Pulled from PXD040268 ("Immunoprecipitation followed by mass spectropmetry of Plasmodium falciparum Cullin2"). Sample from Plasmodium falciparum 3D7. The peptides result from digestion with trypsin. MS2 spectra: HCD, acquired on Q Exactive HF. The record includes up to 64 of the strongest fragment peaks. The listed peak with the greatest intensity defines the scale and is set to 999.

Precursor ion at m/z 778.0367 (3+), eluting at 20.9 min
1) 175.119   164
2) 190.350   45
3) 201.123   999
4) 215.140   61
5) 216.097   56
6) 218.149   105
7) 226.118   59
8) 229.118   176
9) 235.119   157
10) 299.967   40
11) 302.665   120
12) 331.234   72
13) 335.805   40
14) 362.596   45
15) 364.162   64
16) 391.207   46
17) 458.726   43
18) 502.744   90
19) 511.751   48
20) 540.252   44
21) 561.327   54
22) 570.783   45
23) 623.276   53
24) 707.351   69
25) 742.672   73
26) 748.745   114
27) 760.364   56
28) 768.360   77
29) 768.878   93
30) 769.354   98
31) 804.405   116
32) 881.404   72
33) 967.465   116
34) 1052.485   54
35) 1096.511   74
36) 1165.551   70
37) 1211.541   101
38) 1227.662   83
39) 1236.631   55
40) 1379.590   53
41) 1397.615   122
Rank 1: DITNKPHESVDEYDQTELAK
Match probability: 99%
Other possibilities: -
Modifications: none
Calculated mass: 2331.0866 Da
Share of listed intensity explained: 61%
Cleavages seen: 10 of 19
From protein: Erythrocyte membrane protein 3 (PF3D7_0201900, O96124)
Measured neutral mass: 2331.088 Da
Order not fixed by the main ion series: D1-I2, T3-E8, D14-Q15, T16-E17, A19-K20
Fragment matches: {"y2": 218.149, "y3": 331.234, "y5": 561.327, "y7": 804.405, "y8": 967.465, "y9": 1096.511, "y10": 1211.541, "y12": 1397.615, "y18++": 1052.485, "b2": 229.118, "b9++": 511.751, "y9-NH3++": 540.252, "b9-H2O++": 502.744, "a2": 201.123, "internal-IT": 215.140, "internal-TN": 216.097, "internal-PH": 235.119, "internal-PHE": 364.162}